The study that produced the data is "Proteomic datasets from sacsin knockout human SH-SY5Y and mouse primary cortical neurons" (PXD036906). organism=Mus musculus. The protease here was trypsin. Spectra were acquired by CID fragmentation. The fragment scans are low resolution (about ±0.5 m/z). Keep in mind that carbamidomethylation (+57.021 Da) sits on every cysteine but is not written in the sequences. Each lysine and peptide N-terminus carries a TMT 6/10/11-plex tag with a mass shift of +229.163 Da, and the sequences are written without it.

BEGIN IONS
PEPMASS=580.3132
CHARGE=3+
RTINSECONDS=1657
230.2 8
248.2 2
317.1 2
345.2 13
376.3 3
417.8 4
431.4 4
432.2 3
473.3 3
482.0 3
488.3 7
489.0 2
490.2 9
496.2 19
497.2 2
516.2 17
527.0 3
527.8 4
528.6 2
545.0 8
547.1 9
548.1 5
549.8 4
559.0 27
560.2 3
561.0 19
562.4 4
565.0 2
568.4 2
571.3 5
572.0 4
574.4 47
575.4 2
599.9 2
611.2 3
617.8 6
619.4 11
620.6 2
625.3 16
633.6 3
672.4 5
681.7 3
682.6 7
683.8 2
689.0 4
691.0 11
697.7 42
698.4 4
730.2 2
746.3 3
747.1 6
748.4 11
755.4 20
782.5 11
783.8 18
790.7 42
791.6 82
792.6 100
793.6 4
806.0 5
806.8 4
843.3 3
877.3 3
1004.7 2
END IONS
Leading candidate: DCKEEENK
Confidence: very strong, 99%
Alternatives: none found
Modifications: only the fixed ones
Theoretical neutral mass: 1737.9176 Da
Matched intensity: 30%
Cleavages seen: 6 of 7
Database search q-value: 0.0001
Species: Mus musculus
Order not shown by the fragments: K3-E4
Annotation: 345.2 -> b1 | 376.3 -> y1 | 490.2 -> y2 | 496.2 -> b4++ | 561.0 -> b5++ | 574.4 -> precursor-H2O+++ | 617.8 -> y6++ | 619.4 -> y3 | 625.3 -> b6++ | 682.6 -> b7++ | 697.7 -> y7++ | 748.4 -> y4